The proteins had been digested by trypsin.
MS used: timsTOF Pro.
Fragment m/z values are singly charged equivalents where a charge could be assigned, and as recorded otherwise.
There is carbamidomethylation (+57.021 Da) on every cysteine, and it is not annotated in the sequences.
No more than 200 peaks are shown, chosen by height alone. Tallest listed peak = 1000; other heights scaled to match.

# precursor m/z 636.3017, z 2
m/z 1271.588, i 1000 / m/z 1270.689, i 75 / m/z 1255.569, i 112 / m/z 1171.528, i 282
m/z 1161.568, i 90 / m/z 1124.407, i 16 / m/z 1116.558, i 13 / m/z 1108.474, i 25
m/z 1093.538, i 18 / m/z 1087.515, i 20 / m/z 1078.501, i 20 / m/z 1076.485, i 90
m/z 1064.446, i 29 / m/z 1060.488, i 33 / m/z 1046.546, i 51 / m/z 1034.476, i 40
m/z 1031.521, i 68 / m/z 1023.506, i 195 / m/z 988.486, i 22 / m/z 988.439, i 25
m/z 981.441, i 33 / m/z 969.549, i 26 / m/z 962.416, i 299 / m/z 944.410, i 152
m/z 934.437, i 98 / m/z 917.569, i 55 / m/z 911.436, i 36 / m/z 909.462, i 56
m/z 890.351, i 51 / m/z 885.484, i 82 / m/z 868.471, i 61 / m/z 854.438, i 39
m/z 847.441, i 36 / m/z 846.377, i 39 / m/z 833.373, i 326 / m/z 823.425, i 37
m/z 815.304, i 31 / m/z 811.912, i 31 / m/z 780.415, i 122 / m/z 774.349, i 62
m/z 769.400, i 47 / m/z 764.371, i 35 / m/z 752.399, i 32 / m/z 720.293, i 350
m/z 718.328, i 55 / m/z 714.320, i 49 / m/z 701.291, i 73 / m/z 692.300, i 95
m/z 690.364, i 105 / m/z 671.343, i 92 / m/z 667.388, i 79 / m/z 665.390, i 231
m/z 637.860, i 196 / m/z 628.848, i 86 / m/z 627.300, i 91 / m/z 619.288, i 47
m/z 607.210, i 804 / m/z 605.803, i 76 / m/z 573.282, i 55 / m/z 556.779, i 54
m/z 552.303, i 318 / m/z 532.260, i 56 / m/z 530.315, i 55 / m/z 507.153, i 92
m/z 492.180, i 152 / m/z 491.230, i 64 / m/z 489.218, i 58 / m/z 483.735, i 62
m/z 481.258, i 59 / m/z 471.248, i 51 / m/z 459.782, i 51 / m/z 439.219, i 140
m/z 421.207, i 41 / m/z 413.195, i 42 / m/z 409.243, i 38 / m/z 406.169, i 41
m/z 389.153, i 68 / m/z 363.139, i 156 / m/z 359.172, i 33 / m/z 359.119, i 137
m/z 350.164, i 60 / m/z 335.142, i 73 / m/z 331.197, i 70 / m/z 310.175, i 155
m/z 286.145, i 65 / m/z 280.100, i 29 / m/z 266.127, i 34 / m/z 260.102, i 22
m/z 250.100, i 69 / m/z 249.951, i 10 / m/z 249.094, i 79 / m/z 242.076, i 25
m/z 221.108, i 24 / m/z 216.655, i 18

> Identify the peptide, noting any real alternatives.
(pyro)-QHNEDILEYK (confident)

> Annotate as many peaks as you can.
221.108 a2
249.094 b2
310.175 y2
335.142 a3
359.119 int. NED
363.139 b3
421.207 y3-H2O
439.219 y3
492.180 b4
552.303 y4
607.210 b5
627.300 precursor-H2O^2+
665.390 y5
692.300 a6
720.293 b6
780.415 y6
833.373 b7
909.462 y7
944.410 b8-H2O
962.416 b8
1023.506 y8
1108.474 b9-NH3
1271.588 precursor

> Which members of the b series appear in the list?
b2, b3, b4, b5, b6, b7 and b8.

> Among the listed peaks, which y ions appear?
y2, y3, y4, y5, y6, y7 and y8.